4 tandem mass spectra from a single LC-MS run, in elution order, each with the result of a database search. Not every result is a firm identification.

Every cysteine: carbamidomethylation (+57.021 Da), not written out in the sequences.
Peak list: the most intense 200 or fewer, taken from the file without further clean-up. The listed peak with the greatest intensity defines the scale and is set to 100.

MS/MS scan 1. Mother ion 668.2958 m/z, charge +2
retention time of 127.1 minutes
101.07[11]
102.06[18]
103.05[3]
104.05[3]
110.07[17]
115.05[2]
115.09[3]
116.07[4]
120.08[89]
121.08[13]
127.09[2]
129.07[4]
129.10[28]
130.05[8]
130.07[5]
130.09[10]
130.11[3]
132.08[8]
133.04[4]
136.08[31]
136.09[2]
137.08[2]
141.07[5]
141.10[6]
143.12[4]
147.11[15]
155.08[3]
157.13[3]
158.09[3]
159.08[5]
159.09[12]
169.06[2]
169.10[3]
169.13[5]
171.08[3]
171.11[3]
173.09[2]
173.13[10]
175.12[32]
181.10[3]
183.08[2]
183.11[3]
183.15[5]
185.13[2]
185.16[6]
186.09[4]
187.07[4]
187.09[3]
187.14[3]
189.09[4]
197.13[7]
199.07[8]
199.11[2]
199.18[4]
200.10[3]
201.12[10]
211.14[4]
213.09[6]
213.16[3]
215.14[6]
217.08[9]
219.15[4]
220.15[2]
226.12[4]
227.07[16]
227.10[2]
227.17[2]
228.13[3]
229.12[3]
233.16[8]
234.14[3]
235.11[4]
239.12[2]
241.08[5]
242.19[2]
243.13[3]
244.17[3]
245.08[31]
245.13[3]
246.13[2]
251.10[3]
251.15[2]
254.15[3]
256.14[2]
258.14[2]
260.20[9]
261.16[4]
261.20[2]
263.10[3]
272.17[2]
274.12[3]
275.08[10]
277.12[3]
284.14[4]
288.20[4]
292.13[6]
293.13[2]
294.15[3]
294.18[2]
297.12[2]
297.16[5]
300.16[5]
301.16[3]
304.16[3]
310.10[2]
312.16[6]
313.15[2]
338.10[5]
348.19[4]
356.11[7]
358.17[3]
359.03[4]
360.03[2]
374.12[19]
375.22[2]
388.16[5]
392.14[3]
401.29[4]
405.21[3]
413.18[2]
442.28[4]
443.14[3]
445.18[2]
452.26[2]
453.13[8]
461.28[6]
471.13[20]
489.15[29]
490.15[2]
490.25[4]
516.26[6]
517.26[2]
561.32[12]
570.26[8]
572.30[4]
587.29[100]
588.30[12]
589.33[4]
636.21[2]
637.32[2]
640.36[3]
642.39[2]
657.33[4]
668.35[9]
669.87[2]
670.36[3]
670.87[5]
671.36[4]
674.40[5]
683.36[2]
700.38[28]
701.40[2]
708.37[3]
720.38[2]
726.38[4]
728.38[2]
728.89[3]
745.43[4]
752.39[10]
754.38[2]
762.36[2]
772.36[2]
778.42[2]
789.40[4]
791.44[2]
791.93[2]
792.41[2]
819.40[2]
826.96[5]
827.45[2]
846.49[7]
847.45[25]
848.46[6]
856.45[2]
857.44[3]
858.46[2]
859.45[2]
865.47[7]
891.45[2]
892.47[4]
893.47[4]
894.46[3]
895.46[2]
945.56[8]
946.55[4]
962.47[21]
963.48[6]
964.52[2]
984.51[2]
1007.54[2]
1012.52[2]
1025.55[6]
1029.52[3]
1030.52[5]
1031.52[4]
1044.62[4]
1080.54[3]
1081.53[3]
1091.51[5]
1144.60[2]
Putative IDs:
1. (fo)-SEEDFLPWER (strong)
Formula: C60H82N14O21
Mass error: -0.6 ppm
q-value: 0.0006
Order not shown by the fragments: S1-E2
Annotated peaks: 175.12 [y1]; 304.16 [y2]; 490.25 [y3]; 587.29 [y4]; 700.38 [y5]; 847.45 [y6]; 962.47 [y7]; 1091.51 [y8]; 245.08 [b2]; 374.12 [b3]; 489.15 [b4]; 636.21 [b5]; 158.09 [y1-NH3]; 683.36 [y5-NH3]; 227.07 [b2-H2O]; 356.11 [b3-H2O]; 471.13 [b4-H2O]; 217.08 [a2]; 183.15 [internal-LP-CO]; 211.14 [internal-LP]; 233.16 [internal-FL-CO]; 235.11 [internal-DF-CO]; 256.14 [internal-PW-CO]; 261.16 [internal-FL]; 263.10 [internal-DF]; 284.14 [internal-PW]; 392.14 [internal-EDF]; 102.06 [immonium E]; 120.08 [immonium F]; 159.09 [immonium W]; 121.08 [immonium F isotope]; 490.15 [b4 isotope]; 588.30 [y4 isotope]; 848.46 [y6 isotope]; 963.48 [y7 isotope]

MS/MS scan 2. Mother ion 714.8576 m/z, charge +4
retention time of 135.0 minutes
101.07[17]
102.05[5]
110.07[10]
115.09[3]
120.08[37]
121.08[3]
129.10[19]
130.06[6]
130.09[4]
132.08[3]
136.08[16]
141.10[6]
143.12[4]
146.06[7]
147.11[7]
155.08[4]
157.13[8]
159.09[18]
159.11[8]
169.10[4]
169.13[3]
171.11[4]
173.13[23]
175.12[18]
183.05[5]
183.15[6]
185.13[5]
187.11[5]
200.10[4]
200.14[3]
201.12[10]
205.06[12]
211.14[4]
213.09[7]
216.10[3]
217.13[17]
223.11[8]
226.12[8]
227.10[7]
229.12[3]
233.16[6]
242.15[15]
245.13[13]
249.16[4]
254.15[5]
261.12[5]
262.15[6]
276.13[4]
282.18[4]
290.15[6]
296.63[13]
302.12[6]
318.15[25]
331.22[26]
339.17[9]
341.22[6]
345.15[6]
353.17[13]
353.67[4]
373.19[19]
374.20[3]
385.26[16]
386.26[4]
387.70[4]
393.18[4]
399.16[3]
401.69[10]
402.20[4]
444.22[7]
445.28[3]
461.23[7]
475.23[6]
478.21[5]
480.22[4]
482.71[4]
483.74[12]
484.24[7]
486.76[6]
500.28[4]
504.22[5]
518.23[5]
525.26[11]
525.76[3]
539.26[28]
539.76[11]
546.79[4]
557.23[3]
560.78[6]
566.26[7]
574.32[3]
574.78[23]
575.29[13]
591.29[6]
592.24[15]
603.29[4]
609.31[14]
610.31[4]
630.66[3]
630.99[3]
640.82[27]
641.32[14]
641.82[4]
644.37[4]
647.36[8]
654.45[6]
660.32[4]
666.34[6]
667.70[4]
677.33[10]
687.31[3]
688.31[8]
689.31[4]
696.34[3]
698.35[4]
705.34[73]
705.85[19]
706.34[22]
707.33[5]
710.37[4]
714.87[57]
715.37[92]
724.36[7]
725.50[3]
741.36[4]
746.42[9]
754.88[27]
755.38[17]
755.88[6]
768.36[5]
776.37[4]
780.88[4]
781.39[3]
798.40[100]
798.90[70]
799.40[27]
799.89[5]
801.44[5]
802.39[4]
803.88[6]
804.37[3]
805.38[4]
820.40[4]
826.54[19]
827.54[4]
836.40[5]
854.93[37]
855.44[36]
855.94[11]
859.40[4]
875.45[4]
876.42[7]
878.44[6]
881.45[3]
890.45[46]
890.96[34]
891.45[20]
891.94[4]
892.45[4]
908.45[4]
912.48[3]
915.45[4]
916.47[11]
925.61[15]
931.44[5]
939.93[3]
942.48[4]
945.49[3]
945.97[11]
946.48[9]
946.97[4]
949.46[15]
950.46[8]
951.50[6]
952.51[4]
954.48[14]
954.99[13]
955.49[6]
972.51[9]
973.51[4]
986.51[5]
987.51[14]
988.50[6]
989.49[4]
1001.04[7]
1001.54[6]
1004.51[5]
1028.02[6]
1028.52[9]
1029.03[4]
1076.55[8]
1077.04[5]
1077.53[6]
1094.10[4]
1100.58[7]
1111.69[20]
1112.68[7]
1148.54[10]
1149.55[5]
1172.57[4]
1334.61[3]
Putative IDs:
1. PQDHNLPFQAISVEGMAIALDYDRR (very strong)
Formula: C125H194N36O39S
Mass error: -0.4 ppm
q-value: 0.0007
Termini: one end was not made by the enzyme
Order not shown by the fragments: P1-Q2, D3-H4, V13-E14, G15-M16, A17-I18, A19-D21, Y22-D23
Annotated peaks: 175.12 [y1]; 331.22 [y2]; 609.31 [y4]; 908.45 [y7]; 546.79 [y9++]; 640.82 [y11++]; 754.88 [y13++]; 798.40 [y14++]; 854.93 [y15++]; 890.45 [y16++]; 954.48 [y17++]; 1028.02 [y18++]; 1076.55 [y19++]; 226.12 [b2]; 478.21 [b4]; 592.24 [b5]; 296.63 [b5++]; 705.34 [b6]; 353.17 [b6++]; 802.39 [b7]; 401.69 [b7++]; 949.46 [b8]; 475.23 [b8++]; 539.26 [b9++]; 1148.54 [b10]; 574.78 [b10++]; 591.29 [y4-H2O]; 820.40 [y6-NH3]; 1004.51 [y8-NH3]; 696.34 [y12-H2O++]; 881.45 [y16-H2O++]; 945.49 [y17-H2O++]; 945.97 [y17-NH3++]; 687.31 [b6-H2O]; 688.31 [b6-NH3]; 393.18 [b7-NH3++]; 931.44 [b8-H2O]; 566.26 [b10-NH3++]; 677.33 [a6]; 157.13 [internal-AI-CO]; 159.11 [internal-SV-CO]; 169.10 [internal-SV-H2O]; 173.13 [internal-IS-CO]; 183.15 [internal-LP-CO]; 185.13 [internal-AI]; 187.11 [internal-SV]; 200.10 [internal-QA]; 201.12 [internal-IS]; 211.14 [internal-LP]; 217.13 [internal-PF-CO]; 229.12 [internal-VE]; 245.13 [internal-PF]; 276.13 [internal-FQ]; 373.19 [internal-PFQ]; 444.22 [internal-PFQA]; 101.07 [immonium Q]; 102.05 [immonium E]; 110.07 [immonium H]; 120.08 [immonium F]; 136.08 [immonium Y]; 121.08 [immonium F isotope]; 353.67 [b6++ isotope]; 402.20 [b7++ isotope]; 539.76 [b9++ isotope]; 641.32 [y11++ isotope]; 641.82 [y11++ 2nd isotope]; 689.31 [b6-NH3 isotope]; 706.34 [b6 isotope]; 755.38 [y13++ isotope]; 755.88 [y13++ 2nd isotope]; 798.90 [y14++ isotope]; 799.40 [y14++ 2nd isotope]; 855.44 [y15++ isotope]; 855.94 [y15++ 2nd isotope]; 890.96 [y16++ isotope]; 891.45 [y16++ 2nd isotope]; 946.48 [y17-NH3++ isotope]; 946.97 [y17-NH3++ 2nd isotope]; 950.46 [b8 isotope]; 954.99 [y17++ isotope]; 955.49 [y17++ 2nd isotope]; 1028.52 [y18++ isotope]; 1029.03 [y18++ 2nd isotope]; 1149.55 [b10 isotope]

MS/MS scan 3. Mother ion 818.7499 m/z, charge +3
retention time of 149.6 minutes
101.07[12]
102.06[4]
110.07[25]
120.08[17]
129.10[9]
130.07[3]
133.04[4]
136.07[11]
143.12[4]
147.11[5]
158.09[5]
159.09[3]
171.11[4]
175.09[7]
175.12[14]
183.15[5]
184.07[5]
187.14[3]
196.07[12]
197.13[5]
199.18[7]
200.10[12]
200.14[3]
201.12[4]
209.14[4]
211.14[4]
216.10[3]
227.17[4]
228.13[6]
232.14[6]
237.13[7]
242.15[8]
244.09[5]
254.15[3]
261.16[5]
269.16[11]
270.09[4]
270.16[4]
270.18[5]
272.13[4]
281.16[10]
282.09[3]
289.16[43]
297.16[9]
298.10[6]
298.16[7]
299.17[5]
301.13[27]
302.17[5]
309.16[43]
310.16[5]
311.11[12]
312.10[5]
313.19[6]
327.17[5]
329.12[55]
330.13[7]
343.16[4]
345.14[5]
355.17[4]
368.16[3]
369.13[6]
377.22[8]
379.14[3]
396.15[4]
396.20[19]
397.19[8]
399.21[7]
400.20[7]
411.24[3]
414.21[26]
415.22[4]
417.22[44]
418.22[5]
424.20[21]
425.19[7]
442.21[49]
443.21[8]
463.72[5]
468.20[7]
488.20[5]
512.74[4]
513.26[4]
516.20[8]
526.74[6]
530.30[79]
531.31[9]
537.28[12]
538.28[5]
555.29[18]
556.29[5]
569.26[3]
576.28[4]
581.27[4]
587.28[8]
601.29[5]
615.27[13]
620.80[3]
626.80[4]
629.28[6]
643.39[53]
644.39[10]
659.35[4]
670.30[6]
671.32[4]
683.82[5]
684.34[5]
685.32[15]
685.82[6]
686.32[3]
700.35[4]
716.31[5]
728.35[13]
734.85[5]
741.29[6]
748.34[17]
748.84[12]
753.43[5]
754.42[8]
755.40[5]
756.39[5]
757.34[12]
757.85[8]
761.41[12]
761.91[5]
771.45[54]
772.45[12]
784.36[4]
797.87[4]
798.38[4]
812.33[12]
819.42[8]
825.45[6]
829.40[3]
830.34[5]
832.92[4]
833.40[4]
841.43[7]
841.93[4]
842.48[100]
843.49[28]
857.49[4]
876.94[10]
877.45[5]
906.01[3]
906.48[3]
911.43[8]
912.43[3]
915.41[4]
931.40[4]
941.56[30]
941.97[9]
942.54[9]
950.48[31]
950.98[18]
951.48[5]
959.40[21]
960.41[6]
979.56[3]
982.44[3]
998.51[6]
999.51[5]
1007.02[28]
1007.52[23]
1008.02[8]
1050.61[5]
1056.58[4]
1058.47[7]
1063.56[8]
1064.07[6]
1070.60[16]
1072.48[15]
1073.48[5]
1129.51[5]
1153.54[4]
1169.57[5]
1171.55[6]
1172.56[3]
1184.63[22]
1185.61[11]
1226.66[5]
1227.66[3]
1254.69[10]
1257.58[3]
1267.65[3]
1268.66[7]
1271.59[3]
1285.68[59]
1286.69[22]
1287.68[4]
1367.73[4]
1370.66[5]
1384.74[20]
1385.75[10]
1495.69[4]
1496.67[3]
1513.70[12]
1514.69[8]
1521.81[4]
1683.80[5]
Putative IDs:
1. (fo)-NWLLFACHVTNEVAQLIQGGR (moderate)
Annotated peaks: 175.12 [y1]; 232.14 [y2]; 289.16 [y3]; 417.22 [y4]; 530.30 [y5]; 643.39 [y6]; 771.45 [y7]; 842.48 [y8]; 941.56 [y9]; 1070.60 [y10]; 1184.63 [y11]; 1285.68 [y12]; 1384.74 [y13]; 1521.81 [y14]; 761.41 [y14++]; 841.43 [y15++]; 876.94 [y16++]; 950.48 [y17++]; 1007.02 [y18++]; 1063.56 [y19++]; 329.12 [b2]; 442.21 [b3]; 555.29 [b4]; 1169.57 [b9]; 1513.70 [b12]; 757.34 [b12++]; 1683.80 [b14]; 158.09 [y1-NH3]; 272.13 [y3-NH3]; 400.20 [y4-NH3]; 754.42 [y7-NH3]; 1268.66 [y12-NH3]; 1367.73 [y13-NH3]; 832.92 [y15-NH3++]; 941.97 [y17-NH3++]; 998.51 [y18-NH3++]; 311.11 [b2-H2O]; 312.10 [b2-NH3]; 424.20 [b3-H2O]; 537.28 [b4-H2O]; 915.41 [b7-H2O]; 526.74 [b8-H2O++]; 576.28 [b9-H2O++]; 626.80 [b10-H2O++]; 683.82 [b11-H2O++]; 1495.69 [b12-H2O]; 1496.67 [b12-NH3]; 748.34 [b12-H2O++]; 797.87 [b13-H2O++]; 833.40 [b14-H2O++]; 301.13 [a2]; 414.21 [a3]; 143.12 [internal-VA-CO]; 171.11 [internal-VA]; 199.18 [internal-LL-CO]; 200.10 [internal-AQ]; 201.12 [internal-VT]; 209.14 [internal-HV-CO]; 216.10 [internal-TN]; 227.17 [internal-LL]; 237.13 [internal-HV]; 242.15 [internal-QL]; 244.09 [internal-NE]; 261.16 [internal-LF]; 298.10 [internal-CH]; 299.17 [internal-VAQ]; 313.19 [internal-AQL]; 343.16 [internal-NEV]; 345.14 [internal-TNE]; 369.13 [internal-ACH]; 468.20 [internal-ACHV]; 516.20 [internal-FACH]; 101.07 [immonium Q]; 102.06 [immonium E]; 110.07 [immonium H]; 120.08 [immonium F]; 133.04 [immonium C(cam)]; 159.09 [immonium W]; 330.13 [b2 isotope]; 415.22 [a3 isotope]; 418.22 [y4 isotope]; 443.21 [b3 isotope]; 531.31 [y5 isotope]; 556.29 [b4 isotope]; 644.39 [y6 isotope]; 748.84 [b12-H2O++ isotope]; 757.85 [b12++ isotope]; 761.91 [y14++ isotope]; 772.45 [y7 isotope]; 798.38 [b13-H2O++ isotope]; 841.93 [y15++ isotope]; 843.49 [y8 isotope]; 877.45 [y16++ isotope]; 950.98 [y17++ isotope]; 951.48 [y17++ 2nd isotope]; 1007.52 [y18++ isotope]; 1008.02 [y18++ 2nd isotope]; 1064.07 [y19++ isotope]; 1286.69 [y12 isotope]; 1287.68 [y12 2nd isotope]; 1385.75 [y13 isotope]; 1514.69 [b12 isotope]

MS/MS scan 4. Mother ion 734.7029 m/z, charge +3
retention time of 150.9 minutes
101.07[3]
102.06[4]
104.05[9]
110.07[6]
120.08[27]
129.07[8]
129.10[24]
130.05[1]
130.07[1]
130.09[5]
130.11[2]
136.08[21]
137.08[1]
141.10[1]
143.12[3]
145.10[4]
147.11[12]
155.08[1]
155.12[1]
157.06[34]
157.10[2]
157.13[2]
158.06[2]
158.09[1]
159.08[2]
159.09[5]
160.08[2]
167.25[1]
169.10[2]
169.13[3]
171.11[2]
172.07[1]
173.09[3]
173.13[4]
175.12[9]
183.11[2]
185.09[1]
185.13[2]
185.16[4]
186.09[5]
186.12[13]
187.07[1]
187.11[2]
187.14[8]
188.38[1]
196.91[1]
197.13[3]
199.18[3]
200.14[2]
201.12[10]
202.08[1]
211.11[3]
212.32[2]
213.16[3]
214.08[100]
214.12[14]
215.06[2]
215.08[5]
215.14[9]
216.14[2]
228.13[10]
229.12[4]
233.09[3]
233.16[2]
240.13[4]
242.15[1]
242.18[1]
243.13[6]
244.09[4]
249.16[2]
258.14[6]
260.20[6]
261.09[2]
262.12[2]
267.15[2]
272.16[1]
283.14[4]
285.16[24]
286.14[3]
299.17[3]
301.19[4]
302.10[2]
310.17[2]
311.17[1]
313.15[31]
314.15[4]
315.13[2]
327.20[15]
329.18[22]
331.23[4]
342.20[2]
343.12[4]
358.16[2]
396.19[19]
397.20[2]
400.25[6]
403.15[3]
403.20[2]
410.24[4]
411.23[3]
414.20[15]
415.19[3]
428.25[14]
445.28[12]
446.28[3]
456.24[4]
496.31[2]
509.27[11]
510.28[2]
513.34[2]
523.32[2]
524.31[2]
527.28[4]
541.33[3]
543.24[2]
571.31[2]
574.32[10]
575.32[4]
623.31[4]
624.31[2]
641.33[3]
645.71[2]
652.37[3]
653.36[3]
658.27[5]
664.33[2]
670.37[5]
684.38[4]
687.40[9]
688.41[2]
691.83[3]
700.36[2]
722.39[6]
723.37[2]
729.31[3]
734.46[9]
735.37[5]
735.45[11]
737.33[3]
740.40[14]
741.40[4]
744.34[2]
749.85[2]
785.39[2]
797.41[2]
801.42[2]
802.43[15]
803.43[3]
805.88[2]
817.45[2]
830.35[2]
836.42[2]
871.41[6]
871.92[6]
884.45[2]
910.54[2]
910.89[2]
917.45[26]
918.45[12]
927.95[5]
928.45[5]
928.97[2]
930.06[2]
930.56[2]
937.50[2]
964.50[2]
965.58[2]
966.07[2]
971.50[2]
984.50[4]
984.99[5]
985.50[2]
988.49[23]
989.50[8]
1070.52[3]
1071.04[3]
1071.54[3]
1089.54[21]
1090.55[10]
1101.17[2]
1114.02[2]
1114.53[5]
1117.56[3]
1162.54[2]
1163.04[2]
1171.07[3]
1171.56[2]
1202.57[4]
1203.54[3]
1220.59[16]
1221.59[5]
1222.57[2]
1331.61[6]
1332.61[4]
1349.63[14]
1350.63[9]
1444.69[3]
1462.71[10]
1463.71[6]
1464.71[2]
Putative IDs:
1. (fo)-GAGVTLNVLEMTADDLENALK (strong)
Formula: C93H156N24O35S
Mass error: -0.8 ppm
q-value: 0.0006
Order not shown by the fragments: G1-A2
Annotated peaks: 147.11 [y1]; 260.20 [y2]; 331.23 [y3]; 445.28 [y4]; 574.32 [y5]; 687.40 [y6]; 802.43 [y7]; 917.45 [y8]; 988.49 [y9]; 1089.54 [y10]; 1220.59 [y11]; 1349.63 [y12]; 1462.71 [y13]; 157.06 [b2]; 214.08 [b3]; 313.15 [b4]; 414.20 [b5]; 527.28 [b6]; 641.33 [b7]; 740.40 [b8]; 129.10 [y1-H2O]; 130.09 [y1-NH3]; 428.25 [y4-NH3]; 670.37 [y6-NH3]; 1202.57 [y11-H2O]; 1331.61 [y12-H2O]; 1444.69 [y13-H2O]; 396.19 [b5-H2O]; 509.27 [b6-H2O]; 623.31 [b7-H2O]; 722.39 [b8-H2O]; 964.50 [b10-H2O]; 129.07 [a2]; 186.09 [a3]; 285.16 [a4]; 145.10 [internal-TA-CO]; 155.08 [internal-TA-H2O]; 157.10 [internal-GV]; 157.13 [internal-AL-CO]; 159.08 [internal-AD-CO]; 173.09 [internal-TA]; 173.13 [internal-VT-CO]; 183.11 [internal-VT-H2O]; 185.13 [internal-AL]; 185.16 [internal-VL-CO]; 186.12 [internal-NV-CO]; 187.07 [internal-AD]; 187.14 [internal-TL-CO]; 197.13 [internal-TL-H2O]; 200.14 [internal-LN-CO]; 201.12 [internal-VT]; 213.16 [internal-VL]; 214.12 [internal-NV]; 215.08 [internal-MT-H2O]; 215.14 [internal-TL]; 228.13 [internal-LN]; 229.12 [internal-DL]; 233.09 [internal-MT]; 240.13 [internal-GVT-H2O]; 243.13 [internal-LE]; 244.09 [internal-EN]; 258.14 [internal-GVT]; 261.09 [internal-EM]; 299.17 [internal-NAL]; 302.10 [internal-ADD]; 311.17 [internal-TLN-H2O]; 315.13 [internal-ENA]; 327.20 [internal-LNV]; 329.18 [internal-TLN]; 342.20 [internal-VLE]; 358.16 [internal-DLE]; 403.15 [internal-TADD]; 456.24 [internal-NVLE]; 102.06 [immonium E]; 104.05 [immonium M]; 158.06 [b2 isotope]; 314.15 [b4 isotope]; 446.28 [y4 isotope]; 575.32 [y5 isotope]; 624.31 [b7-H2O isotope]; 688.41 [y6 isotope]; 741.40 [b8 isotope]; 803.43 [y7 isotope]; 918.45 [y8 isotope]; 989.50 [y9 isotope]; 1221.59 [y11 isotope]; 1332.61 [y12-H2O isotope]; 1350.63 [y12 isotope]; 1463.71 [y13 isotope]; 1464.71 [y13 2nd isotope]

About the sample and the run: Organism: Mus musculus. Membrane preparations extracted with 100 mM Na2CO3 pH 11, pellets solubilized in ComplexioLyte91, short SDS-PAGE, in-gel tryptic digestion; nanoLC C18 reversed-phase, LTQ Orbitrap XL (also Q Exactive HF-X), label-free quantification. The sample: genotype: wild type; material: kidney; extract: integral membrane fraction (carbonate-extracted); time: adult. Proteolysis: trypsin.